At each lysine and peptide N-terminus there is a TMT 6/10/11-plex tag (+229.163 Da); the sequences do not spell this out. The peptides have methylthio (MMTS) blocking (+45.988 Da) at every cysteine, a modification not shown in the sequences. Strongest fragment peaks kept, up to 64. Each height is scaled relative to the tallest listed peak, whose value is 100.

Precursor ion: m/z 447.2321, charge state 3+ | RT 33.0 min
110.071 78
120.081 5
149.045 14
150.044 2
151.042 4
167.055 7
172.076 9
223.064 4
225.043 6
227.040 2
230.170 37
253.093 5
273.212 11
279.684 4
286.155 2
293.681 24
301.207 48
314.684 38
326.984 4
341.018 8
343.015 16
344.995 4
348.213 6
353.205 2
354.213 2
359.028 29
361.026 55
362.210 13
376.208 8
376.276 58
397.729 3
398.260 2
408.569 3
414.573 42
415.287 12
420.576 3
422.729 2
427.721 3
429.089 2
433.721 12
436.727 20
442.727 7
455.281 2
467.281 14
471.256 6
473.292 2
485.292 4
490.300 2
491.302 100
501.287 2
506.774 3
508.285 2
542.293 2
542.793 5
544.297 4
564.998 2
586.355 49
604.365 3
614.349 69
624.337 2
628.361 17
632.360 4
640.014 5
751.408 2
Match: APS(ph)FHDK - 99%
Elemental formula: C52[13C]8H93N12[15N]2O18P
Theoretical neutral mass: 1338.6739 Da
Matched intensity: 60%
Bond coverage: 5 of 6
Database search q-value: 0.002
Observed mass: 1338.674 Da
Order not shown by the fragments: S3-F4
Labelled peaks: imm H at 110.071; imm F at 120.081; whole tag at 230.170; int HD at 253.093; a1 at 273.212; b1 at 301.207; y3^2 at 314.684; b5-H3PO4^2 at 376.208; y1 at 376.276; b2 at 398.260; parent-H3PO4^3 at 414.573; y5-H3PO4^2 at 422.729; b6-H3PO4^2 at 433.721; b3-H3PO4 at 467.281; y6-H3PO4^2 at 471.256; y2-H2O at 473.292; y2 at 491.302; b4-H3PO4 at 614.349; y3 at 628.361; b5-H3PO4 at 751.408

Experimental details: The sample was obtained from Mus musculus. Sample conditions: strain: C57BL/6J; material: quadriceps muscle; extract: TiO2 phosphopeptide enrichment (acetyl-lysine flow-through); sex: male; mixed groups: young, aged, aged + Corylin, pooled reference. The digestion used trypsin. The instrument was Orbitrap Fusion Lumos.